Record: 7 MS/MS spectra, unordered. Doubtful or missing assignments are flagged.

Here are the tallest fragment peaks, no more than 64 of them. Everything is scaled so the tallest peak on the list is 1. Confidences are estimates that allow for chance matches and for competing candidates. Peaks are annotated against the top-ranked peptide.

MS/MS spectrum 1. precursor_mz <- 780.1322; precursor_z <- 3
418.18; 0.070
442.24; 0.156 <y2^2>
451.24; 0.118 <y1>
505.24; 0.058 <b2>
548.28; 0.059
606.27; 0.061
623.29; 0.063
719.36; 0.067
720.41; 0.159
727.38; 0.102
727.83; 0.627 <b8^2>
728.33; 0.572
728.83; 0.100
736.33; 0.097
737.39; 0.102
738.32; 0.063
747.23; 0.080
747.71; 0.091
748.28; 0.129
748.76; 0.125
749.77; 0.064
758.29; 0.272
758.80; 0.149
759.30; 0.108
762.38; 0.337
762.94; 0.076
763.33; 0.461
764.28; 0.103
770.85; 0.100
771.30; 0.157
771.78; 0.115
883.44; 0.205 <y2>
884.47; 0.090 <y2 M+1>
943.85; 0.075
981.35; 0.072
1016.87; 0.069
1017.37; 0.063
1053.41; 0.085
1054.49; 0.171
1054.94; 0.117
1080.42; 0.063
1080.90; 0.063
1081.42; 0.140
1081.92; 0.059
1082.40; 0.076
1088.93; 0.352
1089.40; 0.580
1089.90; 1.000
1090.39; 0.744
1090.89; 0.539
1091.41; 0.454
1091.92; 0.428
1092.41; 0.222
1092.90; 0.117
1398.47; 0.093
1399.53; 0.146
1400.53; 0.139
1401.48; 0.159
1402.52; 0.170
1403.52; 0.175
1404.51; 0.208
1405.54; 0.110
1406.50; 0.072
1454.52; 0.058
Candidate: [TMTpro]-AESGK[TMTpro]EEDK[TMTpro]K[TMTpro] with an M+1 precursor
Certainty: 50%
Could also be: other [50%]
Measured neutral mass: 2337.375 Da (M+1 peak)

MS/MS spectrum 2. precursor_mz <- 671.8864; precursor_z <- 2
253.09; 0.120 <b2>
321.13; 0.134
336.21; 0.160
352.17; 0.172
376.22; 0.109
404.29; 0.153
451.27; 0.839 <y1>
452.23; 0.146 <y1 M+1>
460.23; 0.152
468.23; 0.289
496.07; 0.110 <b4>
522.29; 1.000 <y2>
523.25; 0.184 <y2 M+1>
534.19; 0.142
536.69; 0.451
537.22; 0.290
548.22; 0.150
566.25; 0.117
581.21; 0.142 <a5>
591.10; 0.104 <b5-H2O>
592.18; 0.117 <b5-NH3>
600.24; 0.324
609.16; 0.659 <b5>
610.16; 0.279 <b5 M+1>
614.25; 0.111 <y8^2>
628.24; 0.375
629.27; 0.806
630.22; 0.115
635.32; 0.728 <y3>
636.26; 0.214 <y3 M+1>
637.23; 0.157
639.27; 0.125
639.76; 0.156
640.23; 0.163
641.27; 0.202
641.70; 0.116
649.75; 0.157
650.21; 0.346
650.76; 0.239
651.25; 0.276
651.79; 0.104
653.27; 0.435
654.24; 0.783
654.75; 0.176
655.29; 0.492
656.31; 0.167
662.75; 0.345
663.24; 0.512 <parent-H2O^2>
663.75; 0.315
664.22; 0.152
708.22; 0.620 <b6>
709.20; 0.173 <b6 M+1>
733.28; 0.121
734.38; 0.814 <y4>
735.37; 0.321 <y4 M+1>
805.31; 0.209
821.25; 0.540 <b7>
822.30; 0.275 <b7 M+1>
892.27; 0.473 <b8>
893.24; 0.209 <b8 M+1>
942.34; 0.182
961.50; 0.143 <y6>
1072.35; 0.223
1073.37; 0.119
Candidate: DHENIVIAK[TMTpro]
Certainty: 99%
Could also be: none found
Measured neutral mass: 1341.758 Da

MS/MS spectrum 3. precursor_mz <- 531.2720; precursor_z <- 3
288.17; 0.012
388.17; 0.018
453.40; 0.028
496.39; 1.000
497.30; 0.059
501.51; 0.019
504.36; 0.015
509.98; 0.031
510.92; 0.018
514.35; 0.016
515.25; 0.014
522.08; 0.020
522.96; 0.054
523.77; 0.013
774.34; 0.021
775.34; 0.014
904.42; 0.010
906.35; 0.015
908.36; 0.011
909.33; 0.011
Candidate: no peptide assigned
Measured neutral mass: 1590.794 Da

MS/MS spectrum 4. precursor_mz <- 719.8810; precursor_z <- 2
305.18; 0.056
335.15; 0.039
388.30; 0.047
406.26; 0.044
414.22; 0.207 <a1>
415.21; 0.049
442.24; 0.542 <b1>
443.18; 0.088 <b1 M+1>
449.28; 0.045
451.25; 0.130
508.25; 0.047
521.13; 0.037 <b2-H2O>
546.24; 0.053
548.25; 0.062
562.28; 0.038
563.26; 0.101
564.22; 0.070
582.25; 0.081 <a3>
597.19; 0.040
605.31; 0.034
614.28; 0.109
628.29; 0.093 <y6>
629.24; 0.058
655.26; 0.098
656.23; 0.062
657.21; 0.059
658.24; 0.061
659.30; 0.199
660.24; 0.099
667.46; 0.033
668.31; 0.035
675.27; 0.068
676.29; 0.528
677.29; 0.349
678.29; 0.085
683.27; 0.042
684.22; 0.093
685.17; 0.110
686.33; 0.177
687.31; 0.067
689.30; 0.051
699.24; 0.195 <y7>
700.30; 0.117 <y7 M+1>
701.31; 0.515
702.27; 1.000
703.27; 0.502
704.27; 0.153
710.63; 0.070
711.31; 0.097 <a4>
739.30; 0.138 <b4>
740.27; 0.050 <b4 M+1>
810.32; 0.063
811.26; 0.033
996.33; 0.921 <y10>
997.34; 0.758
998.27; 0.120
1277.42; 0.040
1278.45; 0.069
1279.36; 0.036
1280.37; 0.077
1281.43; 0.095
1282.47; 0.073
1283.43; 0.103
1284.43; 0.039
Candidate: [TMTpro]-HPAEAPNNGAR with an M+1 precursor
Certainty: 98%
Could also be: none found
Measured neutral mass: 1437.747 Da (M+1 peak)

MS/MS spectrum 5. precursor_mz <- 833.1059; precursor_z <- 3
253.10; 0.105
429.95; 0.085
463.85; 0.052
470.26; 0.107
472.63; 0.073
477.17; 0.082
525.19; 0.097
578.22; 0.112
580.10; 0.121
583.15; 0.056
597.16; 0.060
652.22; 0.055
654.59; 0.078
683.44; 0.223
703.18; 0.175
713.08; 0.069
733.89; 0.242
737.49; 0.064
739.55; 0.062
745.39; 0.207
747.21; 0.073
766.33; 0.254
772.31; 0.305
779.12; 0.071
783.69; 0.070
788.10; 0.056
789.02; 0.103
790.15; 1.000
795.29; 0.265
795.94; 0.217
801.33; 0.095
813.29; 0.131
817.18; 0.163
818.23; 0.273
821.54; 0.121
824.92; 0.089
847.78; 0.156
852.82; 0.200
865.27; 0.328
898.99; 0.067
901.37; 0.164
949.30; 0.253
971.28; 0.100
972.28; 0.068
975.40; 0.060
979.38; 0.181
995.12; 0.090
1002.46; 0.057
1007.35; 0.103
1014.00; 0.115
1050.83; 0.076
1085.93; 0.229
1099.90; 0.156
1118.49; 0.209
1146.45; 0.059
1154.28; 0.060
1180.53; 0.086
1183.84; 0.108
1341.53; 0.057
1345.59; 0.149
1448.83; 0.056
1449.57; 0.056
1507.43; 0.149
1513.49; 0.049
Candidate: unknown
Measured neutral mass: 2496.296 Da

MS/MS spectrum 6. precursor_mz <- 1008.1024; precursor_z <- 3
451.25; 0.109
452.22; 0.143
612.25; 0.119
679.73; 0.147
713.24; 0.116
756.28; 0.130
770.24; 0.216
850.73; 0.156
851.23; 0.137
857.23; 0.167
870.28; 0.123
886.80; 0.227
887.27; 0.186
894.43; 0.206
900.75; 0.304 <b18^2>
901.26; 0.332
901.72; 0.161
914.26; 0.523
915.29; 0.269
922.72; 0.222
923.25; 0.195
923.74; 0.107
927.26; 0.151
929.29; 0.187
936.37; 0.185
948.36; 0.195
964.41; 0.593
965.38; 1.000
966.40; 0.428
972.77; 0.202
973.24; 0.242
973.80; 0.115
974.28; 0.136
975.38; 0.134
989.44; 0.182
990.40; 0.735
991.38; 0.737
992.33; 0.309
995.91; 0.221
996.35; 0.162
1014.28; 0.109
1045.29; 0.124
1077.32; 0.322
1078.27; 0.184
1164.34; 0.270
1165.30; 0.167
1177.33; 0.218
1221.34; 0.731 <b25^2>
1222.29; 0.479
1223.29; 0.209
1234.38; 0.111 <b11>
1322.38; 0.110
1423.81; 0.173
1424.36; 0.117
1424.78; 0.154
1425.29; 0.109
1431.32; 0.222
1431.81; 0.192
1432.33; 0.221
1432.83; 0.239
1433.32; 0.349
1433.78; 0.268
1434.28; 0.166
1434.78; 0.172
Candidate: [TMTpro]-GGSSYSGGGYGGGYSSGGYGSGGYGGSANSF
Certainty: 45%
Could also be: other [55%]
Measured neutral mass: 3021.285 Da

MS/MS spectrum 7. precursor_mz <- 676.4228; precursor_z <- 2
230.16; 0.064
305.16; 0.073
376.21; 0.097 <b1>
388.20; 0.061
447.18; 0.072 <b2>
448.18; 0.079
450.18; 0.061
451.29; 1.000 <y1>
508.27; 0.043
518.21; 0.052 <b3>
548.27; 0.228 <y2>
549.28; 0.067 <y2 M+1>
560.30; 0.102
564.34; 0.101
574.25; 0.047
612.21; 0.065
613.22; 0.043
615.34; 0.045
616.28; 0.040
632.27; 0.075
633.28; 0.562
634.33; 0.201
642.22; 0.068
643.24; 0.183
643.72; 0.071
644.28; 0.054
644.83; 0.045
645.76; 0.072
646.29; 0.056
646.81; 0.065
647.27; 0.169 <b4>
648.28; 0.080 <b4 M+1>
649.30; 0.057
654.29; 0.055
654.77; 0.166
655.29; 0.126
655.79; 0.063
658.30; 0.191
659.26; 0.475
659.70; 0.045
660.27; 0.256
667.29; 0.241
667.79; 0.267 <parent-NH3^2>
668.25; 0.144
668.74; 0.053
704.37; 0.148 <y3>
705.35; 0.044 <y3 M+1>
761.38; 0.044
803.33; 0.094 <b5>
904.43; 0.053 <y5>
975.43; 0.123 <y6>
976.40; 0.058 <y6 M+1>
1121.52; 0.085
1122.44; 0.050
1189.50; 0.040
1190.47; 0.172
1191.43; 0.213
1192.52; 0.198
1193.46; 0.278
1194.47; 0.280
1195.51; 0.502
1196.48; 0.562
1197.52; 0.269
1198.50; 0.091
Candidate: [TMTpro]-AAAERPK[TMTpro] with an M+1 precursor
Certainty: 98%
Could also be: none found
Measured neutral mass: 1350.831 Da (M+1 peak)

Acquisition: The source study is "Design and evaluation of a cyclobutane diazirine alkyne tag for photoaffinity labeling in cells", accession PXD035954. Source organism: Homo sapiens. Digestion was done with trypsin. Precursors were fragmented using CID; instrument: Orbitrap Fusion Lumos. The fragment scans are low resolution (about ±0.5 m/z).